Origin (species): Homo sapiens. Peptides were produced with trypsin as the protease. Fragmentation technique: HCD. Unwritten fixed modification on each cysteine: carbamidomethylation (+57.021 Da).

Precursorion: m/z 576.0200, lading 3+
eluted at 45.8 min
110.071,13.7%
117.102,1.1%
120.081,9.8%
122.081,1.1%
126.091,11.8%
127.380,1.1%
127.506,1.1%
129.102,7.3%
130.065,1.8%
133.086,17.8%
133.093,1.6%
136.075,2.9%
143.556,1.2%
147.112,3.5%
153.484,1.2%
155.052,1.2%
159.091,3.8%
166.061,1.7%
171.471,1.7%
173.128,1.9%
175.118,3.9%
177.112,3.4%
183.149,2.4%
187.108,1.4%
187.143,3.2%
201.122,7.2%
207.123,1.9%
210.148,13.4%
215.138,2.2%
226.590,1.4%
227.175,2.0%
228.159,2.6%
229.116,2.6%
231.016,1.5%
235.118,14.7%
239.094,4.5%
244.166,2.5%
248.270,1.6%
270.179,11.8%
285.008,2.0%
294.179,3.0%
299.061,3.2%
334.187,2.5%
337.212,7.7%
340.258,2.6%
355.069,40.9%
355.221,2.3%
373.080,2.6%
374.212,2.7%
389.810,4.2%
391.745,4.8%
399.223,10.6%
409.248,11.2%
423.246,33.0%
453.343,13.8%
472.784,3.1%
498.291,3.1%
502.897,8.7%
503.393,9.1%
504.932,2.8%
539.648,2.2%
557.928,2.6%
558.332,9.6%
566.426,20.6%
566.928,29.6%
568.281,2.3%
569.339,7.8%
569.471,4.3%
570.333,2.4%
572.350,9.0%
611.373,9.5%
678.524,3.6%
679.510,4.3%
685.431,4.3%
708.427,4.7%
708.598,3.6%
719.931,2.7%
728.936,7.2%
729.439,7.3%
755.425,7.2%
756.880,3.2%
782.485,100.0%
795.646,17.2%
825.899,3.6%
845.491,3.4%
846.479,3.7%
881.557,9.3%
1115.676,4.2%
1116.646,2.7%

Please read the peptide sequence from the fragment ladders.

Precursor neutral mass is 1725.038 Da (m/z 576.0200, charge state 3+).

Take water plus a proton (19.018) as the start and read the y series from the C-terminus:
y1 175.118: +156.100 = R
y? 572.350: +397.232 = a gap, left open
y? 685.431: +113.081 = L/I
y? 782.485: +97.054 = P
y? 881.557: +99.072 = V
y? 1115.676: +234.119 = a gap consistent with A + Y, or F + S, or H + P
Between the last y ion and the whole peptide (MH+): 610.37 = a gap, left open

b series read N-terminus first; origin at a proton (1.007):
b2 270.179: +269.172 = a gap consistent with L/I + R
b3 399.223: +129.044 = E
b4 498.291: +99.068 = V
b5 611.373: +113.082 = L/I
b6 708.427: +97.054 = P
b7 845.491: +137.064 = H

Together the steps give (269.172 Da)EVLPHVPL(397.232 Da)R, with each open stretch written as its mass. Leu and Ile weigh the same, so both are written L.

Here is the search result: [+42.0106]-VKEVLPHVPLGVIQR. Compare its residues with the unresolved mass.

The gap of 269.172 is [+42.0106]-VK, calculated 269.174.
The gap of 397.232 is GVIQ, calculated 397.233.
Whole peptide: calculated 1725.030 Da, measured 1725.038.

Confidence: fairly confident
Assignments: 782.485 y7; 423.246 b7²⁺; 235.118 PH internal; 110.071 H immonium; 270.179 b2; 399.223 b3; 558.332 y10²⁺; 611.373 b5; 881.557 y8; 572.350 y5; 569.339 b10-NH3²⁺; 729.439 y13²⁺ iso1; 728.936 y13²⁺; 201.122 EV-CO internal; 391.745 y7²⁺; 708.427 b6; 685.431 y6; 1115.676 y10; 175.118 y1; 845.491 b7; 498.291 b4; 472.784 b8²⁺; 719.931 y13-H2O²⁺; 229.116 EV internal; 334.187 PHV internal; 570.333 precursor-NH3³⁺; 207.123 PH-CO internal